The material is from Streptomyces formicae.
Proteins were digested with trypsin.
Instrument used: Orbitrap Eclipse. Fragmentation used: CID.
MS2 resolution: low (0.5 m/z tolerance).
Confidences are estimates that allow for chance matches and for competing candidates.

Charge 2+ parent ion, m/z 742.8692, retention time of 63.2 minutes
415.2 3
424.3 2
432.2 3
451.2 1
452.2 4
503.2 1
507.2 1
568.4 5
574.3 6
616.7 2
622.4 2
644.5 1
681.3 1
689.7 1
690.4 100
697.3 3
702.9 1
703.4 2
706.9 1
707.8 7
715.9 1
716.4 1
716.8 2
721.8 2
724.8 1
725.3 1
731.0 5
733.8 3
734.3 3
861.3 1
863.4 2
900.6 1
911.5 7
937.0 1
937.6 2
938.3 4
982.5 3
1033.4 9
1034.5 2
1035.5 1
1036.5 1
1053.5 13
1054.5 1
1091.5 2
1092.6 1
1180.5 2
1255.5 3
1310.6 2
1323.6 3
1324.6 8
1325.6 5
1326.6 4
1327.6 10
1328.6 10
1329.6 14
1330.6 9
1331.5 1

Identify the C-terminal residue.
It is arginine (R).

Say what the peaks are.
y3+ +PC[Carbamidomethyl]R 432.2; y4+ +A 503.2; y5+ +A 574.3; y6+ +E 703.4; y7+ +C[Carbamidomethyl] 863.4; y9+ +GL 1033.4; b1+ +[TMTpro]-F 452.2; b3+ +GL 622.4; b5+ +C[Carbamidomethyl]E 911.5; b6+ +A 982.5; b7+ +A 1053.5; b9+ +PC[Carbamidomethyl] 1310.6; y3-NH3+ 415.2; precursor-H2O++ 733.8; y9+ isotope 1034.5; b7+ isotope 1054.5

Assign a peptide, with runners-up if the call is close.
* [TMTpro]-FGLC[Carbamidomethyl]EAAPC[Carbamidomethyl]R, probability 99%

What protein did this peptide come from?
Zinc finger CGNR domain-containing protein (KY5_5398c, A0A291QFX3), residues 142 to 151.

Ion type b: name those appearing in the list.
b1, b3, b5, b6, b7 and b9.

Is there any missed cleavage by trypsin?
No missed sites.